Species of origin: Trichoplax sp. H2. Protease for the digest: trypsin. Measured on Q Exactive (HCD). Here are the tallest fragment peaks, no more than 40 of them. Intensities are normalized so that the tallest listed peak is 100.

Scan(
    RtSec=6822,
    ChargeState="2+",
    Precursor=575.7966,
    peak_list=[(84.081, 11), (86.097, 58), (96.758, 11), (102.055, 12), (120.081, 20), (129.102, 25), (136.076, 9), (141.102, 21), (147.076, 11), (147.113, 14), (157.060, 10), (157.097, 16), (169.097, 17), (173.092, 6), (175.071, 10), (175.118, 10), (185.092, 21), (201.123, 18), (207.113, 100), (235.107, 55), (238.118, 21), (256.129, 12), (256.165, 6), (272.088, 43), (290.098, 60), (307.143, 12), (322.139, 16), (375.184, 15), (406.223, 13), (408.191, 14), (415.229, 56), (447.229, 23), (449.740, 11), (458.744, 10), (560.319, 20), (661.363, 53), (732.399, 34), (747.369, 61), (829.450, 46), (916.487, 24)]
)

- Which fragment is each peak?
  86.10 [immonium L/I], 120.08 [immonium F], 141.10 [internal-PA-CO], 157.10 [internal-SP-CO], 169.10 [internal-PA], 173.09 [internal-AT], 175.12 [y1], 185.09 [internal-SP], 207.11 [a2], 235.11 [b2], 238.12 [internal-SPA-H2O], 256.13 [internal-SPA], 322.14 [b3], 406.22 [y8-H2O(2+)], 415.23 [y8(2+)], 447.23 [y4], 449.74 [y9-H2O(2+)], 458.74 [y9(2+)], 560.32 [y5], 661.36 [y6], 732.40 [y7], 829.45 [y8], 916.49 [y9]

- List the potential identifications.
  SFSPATINTGR
Estimated probability: 0.99

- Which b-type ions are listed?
  b2 and b3.

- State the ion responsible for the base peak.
  What appears at m/z 207.113 is a2, namely the first 2 residues (SF), charge 1+, minus CO.

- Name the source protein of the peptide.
  Translocon Sec61/SecY plug domain-containing protein (TRIADDRAFT_63808, B3RQT2, Trichoplax adhaerens), residues 205 to 215.